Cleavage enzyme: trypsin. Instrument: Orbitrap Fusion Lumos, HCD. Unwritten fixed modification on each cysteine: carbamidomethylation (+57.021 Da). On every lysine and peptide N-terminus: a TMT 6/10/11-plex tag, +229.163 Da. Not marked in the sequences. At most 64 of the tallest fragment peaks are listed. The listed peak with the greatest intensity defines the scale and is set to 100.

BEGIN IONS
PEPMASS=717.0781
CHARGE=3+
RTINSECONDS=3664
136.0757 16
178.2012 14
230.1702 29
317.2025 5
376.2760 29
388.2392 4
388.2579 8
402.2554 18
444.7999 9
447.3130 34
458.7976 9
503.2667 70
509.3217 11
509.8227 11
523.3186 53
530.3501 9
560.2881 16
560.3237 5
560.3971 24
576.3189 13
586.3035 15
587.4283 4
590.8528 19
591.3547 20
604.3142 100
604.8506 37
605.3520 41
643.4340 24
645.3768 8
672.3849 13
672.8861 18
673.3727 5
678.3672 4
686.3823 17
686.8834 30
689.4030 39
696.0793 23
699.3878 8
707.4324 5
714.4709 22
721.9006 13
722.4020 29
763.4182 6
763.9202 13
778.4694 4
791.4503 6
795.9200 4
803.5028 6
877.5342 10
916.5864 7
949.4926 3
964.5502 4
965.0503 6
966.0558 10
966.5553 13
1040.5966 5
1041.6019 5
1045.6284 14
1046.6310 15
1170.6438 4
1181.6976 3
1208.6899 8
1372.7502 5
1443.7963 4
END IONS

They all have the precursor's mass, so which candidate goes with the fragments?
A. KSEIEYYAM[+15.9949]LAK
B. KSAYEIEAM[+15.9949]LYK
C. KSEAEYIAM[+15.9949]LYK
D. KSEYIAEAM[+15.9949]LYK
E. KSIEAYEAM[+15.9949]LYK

The answer is A.

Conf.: 0.99
Assigned peaks:
m/z 136.0757: imm(Y)
m/z 230.1702: cleaved tag
m/z 376.2760: y1
m/z 402.2554: b3^2+
m/z 447.3130: y2
m/z 458.7976: b4^2+
m/z 523.3186: b5^2+
m/z 560.3971: y3
m/z 587.4283: b1
m/z 604.8506: b6^2+
m/z 605.3520: b6^2+ 13C
m/z 686.3823: b7^2+
m/z 707.4324: y4
m/z 714.4709: y5-64
m/z 721.9006: b8^2+
m/z 778.4694: y5
m/z 803.5028: b3
m/z 877.5342: y6-64
m/z 916.5864: b4
m/z 1040.5966: y7-64
m/z 1041.6019: y7-64 13C
m/z 1045.6284: b5
m/z 1046.6310: b5 13C
m/z 1208.6899: b6
Probably co-isolated: YDGIILPGK [z=2] - y3 530.3501, y4 643.4340, b4 678.3672, b5 791.4503